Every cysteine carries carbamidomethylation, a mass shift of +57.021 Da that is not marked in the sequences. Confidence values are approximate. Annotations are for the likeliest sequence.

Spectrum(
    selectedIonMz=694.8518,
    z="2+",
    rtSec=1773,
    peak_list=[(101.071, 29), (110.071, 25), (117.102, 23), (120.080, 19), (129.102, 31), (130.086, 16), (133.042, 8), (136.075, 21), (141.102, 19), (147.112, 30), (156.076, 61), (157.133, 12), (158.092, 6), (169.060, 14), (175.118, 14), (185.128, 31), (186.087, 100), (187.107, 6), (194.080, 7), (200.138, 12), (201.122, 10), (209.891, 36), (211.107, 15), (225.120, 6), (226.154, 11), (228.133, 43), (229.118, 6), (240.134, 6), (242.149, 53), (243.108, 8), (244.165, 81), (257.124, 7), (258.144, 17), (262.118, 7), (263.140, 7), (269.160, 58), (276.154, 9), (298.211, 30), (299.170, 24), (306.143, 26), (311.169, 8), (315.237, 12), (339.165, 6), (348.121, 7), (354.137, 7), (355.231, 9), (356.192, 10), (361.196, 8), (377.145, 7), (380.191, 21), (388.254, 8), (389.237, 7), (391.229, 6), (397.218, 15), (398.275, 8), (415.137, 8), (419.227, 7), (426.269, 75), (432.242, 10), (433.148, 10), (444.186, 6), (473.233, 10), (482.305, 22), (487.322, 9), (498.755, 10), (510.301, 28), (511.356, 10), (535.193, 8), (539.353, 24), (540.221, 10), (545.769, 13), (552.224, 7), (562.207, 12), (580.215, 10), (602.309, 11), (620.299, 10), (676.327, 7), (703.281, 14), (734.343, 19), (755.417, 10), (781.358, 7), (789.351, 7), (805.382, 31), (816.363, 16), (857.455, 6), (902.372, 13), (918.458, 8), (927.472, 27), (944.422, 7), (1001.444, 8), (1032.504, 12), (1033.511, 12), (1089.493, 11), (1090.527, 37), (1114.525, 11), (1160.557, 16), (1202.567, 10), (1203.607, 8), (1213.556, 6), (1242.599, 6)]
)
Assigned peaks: y1 147.11, y3 388.25, y4 487.32, y6 755.42, y8 927.47, y9 1090.53, y9++ 545.77, y10 1203.61, y10++ 602.31, b2 186.09, b3 299.17, b8 902.37, b9 1001.44, b10 1114.53, b11 1242.60, y1-H2O 129.10, y1-NH3 130.09, y2-NH3 258.14, b2-NH3 169.06, a2 158.09, Imm-Q 101.07, Imm-H 110.07, Imm-Y 136.08
Likeliest peptide: ANIYGDHMVLQK
Estimated confidence: 0.99
Modifications: none; Calculated monoisotopic mass: 1387.6918 Da; Mass error: -2.0 ppm; Cleavages seen: 8 of 11; From protein: Sialate O-acetylesterase-like (LOC116287818, A0A6P8H1W5); Position in protein: 34-45; Measured neutral mass: 1387.689 Da; Cleavage: one end was not made by the enzyme; Residues the ladder does not order: A1-N2, G5-D6, H7-M8

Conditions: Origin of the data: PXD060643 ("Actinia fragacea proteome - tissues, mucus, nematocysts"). This sample is of Actinia fragacea origin. Sample details: extract: SDT buffer protein extract, trypsin digest. The digestion used trypsin. The instrument used was Q Exactive HF.